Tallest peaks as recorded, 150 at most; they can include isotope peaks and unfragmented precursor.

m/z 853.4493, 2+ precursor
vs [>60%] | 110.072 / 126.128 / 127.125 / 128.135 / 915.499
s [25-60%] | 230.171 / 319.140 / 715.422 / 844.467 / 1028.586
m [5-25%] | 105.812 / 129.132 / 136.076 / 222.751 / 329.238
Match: (+229.16)-VLGSEEALYPVHY (confidence 99%)
PTMs: a TMT 6/10/11-plex tag on the N-terminus
Chemical formula: C77[13C]4H121N16[15N]O23
Precursor error: -5.0 ppm
Matched intensity: 94%
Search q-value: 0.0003
Protein match: Amine oxidase [flavin-containing] (mao, Q6NSN2)
Stretches of unproven order: L2-E5, Y9-V11, H12-Y13
Peak labels: Imm-H at 110.07, reporter at 126.13, reporter at 127.13, reporter at 128.14, reporter at 129.13, Imm-Y at 136.08, tag ion at 230.17, y2 at 319.14, b1 at 329.24, b5 at 715.42, b6 at 844.47, b7 at 915.50, b8 at 1028.59

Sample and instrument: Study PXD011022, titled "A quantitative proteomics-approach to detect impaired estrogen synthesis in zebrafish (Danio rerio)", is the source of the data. The sample derives from Danio rerio. Conditions of this sample: material: liver; time: 21 days exposure. Digestion was done with trypsin. The spectra were recorded on Q Exactive.